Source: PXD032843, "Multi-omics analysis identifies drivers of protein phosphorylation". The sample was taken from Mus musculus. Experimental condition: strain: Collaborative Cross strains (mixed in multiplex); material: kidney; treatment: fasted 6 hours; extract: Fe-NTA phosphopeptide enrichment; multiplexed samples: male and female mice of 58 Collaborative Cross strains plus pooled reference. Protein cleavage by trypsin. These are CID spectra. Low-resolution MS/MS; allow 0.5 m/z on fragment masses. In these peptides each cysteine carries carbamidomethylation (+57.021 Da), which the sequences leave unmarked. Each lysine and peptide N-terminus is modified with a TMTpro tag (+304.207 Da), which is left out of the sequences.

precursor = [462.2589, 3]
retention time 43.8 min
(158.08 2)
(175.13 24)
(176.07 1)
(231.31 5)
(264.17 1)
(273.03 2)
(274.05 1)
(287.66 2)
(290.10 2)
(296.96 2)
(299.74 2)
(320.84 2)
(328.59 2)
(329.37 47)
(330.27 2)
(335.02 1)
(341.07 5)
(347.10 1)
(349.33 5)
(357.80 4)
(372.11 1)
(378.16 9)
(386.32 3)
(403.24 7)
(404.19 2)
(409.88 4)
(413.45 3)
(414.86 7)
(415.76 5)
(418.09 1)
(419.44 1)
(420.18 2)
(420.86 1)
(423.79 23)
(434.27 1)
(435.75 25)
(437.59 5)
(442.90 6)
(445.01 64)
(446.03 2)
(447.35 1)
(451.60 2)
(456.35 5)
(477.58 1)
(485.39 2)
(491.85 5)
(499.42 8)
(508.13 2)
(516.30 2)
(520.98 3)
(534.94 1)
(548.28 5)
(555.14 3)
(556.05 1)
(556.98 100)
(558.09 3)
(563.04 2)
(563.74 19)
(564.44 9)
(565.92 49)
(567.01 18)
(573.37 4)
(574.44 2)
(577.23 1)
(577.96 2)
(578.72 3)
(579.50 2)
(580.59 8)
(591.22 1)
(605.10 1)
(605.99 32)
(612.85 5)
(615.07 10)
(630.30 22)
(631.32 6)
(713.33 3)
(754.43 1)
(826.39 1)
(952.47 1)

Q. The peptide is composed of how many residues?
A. The peptide is 9 residues long.

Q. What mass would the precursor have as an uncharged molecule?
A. M = (m/z − 1.00728) × 3 = 1383.755 Da.

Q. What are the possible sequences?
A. RLT(ph)GGLLDR
Match confidence: 0.99
Could also be: none

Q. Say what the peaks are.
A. 158.08 is y1-NH3, 175.13 is y1, 329.37 is b3-H3PO4(2+), 378.16 is b3(2+), 403.24 is y3, 404.19 is y3 13C, 442.90 is b6-H3PO4(2+), 491.85 is b6(2+), 499.42 is b7-H3PO4(2+), 516.30 is y4, 548.28 is b7(2+), 556.98 is b8-H3PO4(2+), 573.37 is y5, 605.99 is b8(2+), 630.30 is y6, 631.32 is y6 13C, 713.33 is y7-H3PO4